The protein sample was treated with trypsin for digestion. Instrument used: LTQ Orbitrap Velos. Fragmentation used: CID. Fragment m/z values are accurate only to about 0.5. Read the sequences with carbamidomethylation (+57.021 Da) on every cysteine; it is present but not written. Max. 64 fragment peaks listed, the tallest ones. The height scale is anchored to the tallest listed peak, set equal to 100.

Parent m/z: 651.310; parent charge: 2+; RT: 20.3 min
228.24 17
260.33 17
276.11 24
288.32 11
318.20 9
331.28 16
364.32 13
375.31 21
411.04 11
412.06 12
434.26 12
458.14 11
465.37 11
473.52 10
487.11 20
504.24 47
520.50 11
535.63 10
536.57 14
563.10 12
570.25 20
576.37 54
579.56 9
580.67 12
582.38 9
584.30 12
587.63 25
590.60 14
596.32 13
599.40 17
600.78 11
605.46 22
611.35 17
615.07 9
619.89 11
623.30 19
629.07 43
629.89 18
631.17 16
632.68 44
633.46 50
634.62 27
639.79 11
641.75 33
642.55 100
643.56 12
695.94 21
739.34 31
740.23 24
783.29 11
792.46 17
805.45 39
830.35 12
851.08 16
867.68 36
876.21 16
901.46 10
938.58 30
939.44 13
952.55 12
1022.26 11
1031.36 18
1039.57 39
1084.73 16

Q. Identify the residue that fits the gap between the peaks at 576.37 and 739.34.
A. They sit 162.97 apart, and that matches tyrosine (Y) (residue mass 163.06).

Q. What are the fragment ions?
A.
- 364.32: b3
- 434.26: y8++
- 520.50: y10++
- 576.37: y6
- 642.55: precursor-H2O++
- 739.34: y7
- 783.29: b7
- 867.68: y8
- 938.58: y9
- 939.44: y9 isotope
- 952.55: b9-NH3
- 1039.57: y10

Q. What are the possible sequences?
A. YVTAQYGADASR
Estimated probability: 99%

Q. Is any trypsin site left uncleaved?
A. Missed cleavages: none.

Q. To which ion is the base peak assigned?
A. m/z 642.55 = precursor-H2O++; the whole peptide after loss of water.